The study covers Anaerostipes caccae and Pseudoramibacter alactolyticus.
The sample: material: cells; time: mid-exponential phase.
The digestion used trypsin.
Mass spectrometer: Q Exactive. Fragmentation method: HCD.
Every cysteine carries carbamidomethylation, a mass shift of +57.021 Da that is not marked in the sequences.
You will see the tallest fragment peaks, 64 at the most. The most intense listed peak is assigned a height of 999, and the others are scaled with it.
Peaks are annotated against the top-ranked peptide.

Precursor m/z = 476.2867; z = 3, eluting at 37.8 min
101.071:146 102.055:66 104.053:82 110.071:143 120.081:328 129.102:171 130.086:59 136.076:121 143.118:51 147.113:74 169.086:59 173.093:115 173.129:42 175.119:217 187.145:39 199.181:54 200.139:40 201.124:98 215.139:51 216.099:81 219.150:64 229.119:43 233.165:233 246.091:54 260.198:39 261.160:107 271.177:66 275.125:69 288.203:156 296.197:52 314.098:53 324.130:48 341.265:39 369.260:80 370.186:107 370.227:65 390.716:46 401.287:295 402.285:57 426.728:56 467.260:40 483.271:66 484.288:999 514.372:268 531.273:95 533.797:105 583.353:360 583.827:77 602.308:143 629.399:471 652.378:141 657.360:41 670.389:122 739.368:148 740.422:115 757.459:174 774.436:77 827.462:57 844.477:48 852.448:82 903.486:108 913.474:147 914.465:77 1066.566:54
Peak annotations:
* 175.119 = y1
* 288.203 = y2
* 401.287 = y3
* 514.372 = y4
* 629.399 = y5
* 757.459 = y6
* 369.260 = b3
* 484.288 = b4
* 583.353 = b5
* 670.389 = b6
* 913.474 = b8
* 271.177 = y2-NH3
* 370.227 = y6-H2O 2+
* 827.462 = y7-NH3
* 467.260 = b4-NH3
* 652.378 = b6-H2O
* 341.265 = a3
* 201.124 = internal DL-CO
* 216.099 = internal SQ
* 229.119 = internal DL
* 101.071 = Q immonium
What it could be:
* RLVDVSQDLIIR	99%
Modified residues: none; Calculated monoisotopic mass: 1425.8304 Da; Precursor mass error: +5.5 ppm; Explained intensity: 52%; Backbone bonds with an ion: 9 of 11; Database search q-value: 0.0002; Protein: DNA-directed RNA polymerase subunit beta' (rpoC, B0MHE6); Residues: 788-799; Species: Anaerostipes caccae; Measured neutral mass: 1425.838 Da